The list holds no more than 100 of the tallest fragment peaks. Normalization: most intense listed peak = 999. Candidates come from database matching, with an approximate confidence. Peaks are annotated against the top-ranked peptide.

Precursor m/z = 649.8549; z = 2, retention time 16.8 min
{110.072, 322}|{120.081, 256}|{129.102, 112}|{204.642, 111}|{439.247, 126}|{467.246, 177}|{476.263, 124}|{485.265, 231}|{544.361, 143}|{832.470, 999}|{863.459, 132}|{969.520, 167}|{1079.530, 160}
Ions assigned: {"y7": 832.470, "y8": 969.520, "y8++": 485.265, "b4": 467.246, "a4": 439.247, "immonium H": 110.072}
Assignment: VMVHPVQYGLR - 60%
Precursor neutral mass: 1297.695 Da

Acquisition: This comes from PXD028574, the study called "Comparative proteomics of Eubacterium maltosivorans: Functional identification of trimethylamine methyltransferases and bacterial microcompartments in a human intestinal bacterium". The sample was prepared from Eubacterium maltosivorans. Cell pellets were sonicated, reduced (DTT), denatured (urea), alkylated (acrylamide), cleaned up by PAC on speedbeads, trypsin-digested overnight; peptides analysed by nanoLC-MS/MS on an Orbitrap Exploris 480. Experimental condition: material: cells; medium: basal medium with 2.5 g/L peptone and 2.5 g/L yeast extract; time: late exponential phase. The peptides come from proteins digested with trypsin. Measured on Orbitrap Exploris 480 (HCD).